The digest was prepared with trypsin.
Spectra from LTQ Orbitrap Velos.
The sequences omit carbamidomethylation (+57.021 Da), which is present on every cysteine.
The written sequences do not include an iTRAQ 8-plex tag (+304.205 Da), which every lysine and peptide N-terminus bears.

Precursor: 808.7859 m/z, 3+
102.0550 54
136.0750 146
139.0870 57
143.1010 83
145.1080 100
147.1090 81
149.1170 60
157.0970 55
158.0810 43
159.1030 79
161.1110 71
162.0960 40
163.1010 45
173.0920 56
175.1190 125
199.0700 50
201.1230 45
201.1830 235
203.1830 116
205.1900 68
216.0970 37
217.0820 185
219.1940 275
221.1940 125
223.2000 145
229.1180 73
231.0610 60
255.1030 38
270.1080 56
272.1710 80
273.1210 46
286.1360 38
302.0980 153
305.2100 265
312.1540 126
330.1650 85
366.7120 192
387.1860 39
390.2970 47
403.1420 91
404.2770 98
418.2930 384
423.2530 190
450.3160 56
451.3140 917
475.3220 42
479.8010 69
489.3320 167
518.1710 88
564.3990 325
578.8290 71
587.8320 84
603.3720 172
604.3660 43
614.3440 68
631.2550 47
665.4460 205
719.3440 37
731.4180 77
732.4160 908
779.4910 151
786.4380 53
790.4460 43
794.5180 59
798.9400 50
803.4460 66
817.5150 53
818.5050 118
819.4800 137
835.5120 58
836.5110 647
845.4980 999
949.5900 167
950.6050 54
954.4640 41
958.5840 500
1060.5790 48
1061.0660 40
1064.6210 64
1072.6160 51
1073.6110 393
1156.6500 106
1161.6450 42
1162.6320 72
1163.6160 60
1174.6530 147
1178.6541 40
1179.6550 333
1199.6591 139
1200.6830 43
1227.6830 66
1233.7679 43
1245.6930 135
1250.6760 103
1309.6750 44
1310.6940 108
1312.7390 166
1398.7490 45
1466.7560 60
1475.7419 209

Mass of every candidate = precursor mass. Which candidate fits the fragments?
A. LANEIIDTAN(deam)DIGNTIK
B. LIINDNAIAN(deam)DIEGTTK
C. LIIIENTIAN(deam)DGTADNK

Option A: LANEIIDTAN(deam)DIGNTIK. Totals of matched b and y ions: 20 for A, 2 for B and 2 for C.

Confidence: 0.98
Annotated peaks: 845.4980 b5 | 451.3140 y1 | 732.4160 b4 | 836.5110 y5 | 958.5840 b6 | 1073.6110 b7 | 418.2930 b1 | 1179.6550 y8 | 564.3990 y2 | 305.2100 cleaved tag | 1475.7419 b11 | 665.4460 y3 | 217.0820 internal DT | 603.3720 b3 | 489.3320 b2 | 949.5900 y6 | 302.0980 internal AN(deam)D | 779.4910 y4 | 1174.6530 b8 | 819.4800 y5-NH3 | 1245.6930 b9 | 312.1540 internal IDT-H2O | 818.5050 y5-H2O | 1156.6500 b8-H2O | 1250.6760 y9 | 403.1420 internal DTAN(deam) | 330.1650 internal IDT | 229.1180 internal ID | 1162.6320 y8-NH3 | 1227.6830 b9-H2O | 1064.6210 y7 | 231.0610 internal N(deam)D | 1466.7560 y11 | 173.0920 internal TA | 102.0550 imm. E | 199.0700 internal DT-H2O | 390.2970 a1 | 201.1230 internal ID-CO | 1161.6450 y8-H2O | 286.1360 internal DIG | 216.0970 internal NT